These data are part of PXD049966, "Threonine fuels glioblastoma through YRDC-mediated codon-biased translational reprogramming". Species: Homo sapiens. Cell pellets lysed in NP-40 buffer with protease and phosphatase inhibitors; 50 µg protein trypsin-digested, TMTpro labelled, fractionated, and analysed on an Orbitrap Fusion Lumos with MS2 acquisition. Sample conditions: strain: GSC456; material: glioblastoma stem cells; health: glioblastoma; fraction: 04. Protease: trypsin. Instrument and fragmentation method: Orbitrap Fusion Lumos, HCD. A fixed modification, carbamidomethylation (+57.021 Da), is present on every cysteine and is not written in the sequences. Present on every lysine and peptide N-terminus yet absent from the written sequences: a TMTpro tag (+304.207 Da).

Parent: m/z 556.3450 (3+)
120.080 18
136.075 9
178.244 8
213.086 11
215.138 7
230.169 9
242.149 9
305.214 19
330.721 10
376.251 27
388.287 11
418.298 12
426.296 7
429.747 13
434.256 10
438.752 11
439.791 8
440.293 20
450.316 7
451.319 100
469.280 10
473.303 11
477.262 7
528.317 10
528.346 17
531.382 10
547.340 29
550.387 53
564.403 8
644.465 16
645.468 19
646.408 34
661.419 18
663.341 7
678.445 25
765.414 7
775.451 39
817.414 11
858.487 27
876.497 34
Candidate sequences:
#1 ELVETLQVK (0.99)
PTMs: only the fixed ones
Formula: C63[13C]14H133N13[15N]4O22
Error: -1.8 ppm
Bond coverage: 8 of 8
Source protein: Spermatogenesis-associated protein 2 (SPATA2, Q9UM82)
Position in protein: 152-160
Observed mass: 1666.013 Da
Order not fixed by the main ion series: none
Identified fragments: 215.138 -> internal-TL; 242.149 -> internal-LQ; 305.214 -> cleaved tag; 434.256 -> b1; 451.319 -> y1; 547.340 -> b2; 550.387 -> y2; 646.408 -> b3; 661.419 -> y3-NH3; 678.445 -> y3; 775.451 -> b4; 858.487 -> b5-H2O; 876.497 -> b5